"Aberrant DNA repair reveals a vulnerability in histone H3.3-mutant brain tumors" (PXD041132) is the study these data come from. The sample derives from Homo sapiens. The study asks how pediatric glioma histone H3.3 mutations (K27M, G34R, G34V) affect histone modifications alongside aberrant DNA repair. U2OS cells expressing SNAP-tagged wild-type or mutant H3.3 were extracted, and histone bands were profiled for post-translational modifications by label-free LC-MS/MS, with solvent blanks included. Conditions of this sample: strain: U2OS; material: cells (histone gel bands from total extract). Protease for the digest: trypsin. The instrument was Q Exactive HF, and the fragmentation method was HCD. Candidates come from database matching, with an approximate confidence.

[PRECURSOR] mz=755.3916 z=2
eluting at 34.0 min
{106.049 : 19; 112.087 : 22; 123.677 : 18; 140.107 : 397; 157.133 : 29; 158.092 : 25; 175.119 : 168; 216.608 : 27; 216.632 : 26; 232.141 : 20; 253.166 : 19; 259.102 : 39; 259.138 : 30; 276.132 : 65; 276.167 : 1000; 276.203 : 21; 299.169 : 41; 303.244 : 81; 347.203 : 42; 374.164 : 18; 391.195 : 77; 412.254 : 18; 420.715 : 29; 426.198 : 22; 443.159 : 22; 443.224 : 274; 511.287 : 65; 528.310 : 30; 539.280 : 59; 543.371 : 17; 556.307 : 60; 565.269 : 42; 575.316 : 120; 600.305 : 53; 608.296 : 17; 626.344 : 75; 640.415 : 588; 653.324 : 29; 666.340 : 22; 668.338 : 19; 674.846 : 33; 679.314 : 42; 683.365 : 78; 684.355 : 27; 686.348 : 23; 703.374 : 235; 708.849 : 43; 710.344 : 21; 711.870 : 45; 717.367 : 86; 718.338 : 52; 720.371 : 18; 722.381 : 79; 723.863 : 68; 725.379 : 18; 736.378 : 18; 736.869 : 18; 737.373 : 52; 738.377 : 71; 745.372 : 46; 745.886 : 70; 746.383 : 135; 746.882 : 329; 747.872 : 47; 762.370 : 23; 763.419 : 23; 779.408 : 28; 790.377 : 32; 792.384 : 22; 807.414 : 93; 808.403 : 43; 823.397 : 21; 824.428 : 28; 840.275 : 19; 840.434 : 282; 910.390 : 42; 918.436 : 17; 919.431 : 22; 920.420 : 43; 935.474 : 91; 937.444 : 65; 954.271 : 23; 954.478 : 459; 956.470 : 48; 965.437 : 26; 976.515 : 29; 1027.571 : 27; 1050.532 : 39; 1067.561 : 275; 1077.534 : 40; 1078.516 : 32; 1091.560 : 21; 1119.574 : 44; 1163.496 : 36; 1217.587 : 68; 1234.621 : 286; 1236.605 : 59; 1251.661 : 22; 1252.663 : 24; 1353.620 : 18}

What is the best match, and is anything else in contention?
{"SGNK(prop)LNHQK(prop)DTR": 0.90}

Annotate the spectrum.
mz,ion
112.09,immonium R-NH3
158.09,y1-NH3
175.12,y1
259.10,b3
259.14,y2-NH3
276.17,y2
299.17,internal NK(prop)
374.16,y3-NH3
391.20,y3
412.25,internal NK(prop)L
420.72,y6++
426.20,b4-NH3
443.22,b4
539.28,b5-NH3
556.31,b5
575.32,y4
626.34,y9++
653.32,b6-NH3
668.34,b11++
674.85,y10-NH3++
683.37,y10++
686.35,y5-NH3
703.37,y5
711.87,y11++
746.38,precursor-H2O++
746.88,precursor-NH3++
790.38,b7-NH3
807.41,b7
823.40,y6-NH3
840.43,y6
918.44,b8-NH3
935.47,b8
937.44,y7-NH3
954.48,y7
1050.53,y8-NH3
1067.56,y8
1217.59,b10-NH3
1234.62,b10

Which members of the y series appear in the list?
y1, y2, y3, y4, y5, y6, y7, y8, y9, y10 and y11.

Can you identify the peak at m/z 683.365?
Identity of m/z 683.365: y10++ - the last 10 residues (NKLNHQKDTR), charge 2+.

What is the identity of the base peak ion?
The peak at m/z 276.167 is assigned to y2, which represents the last 2 residues (TR), charge 1+.

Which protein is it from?
UAP56-interacting factor (FYTTD1, Q96QD9), residues 176 to 187.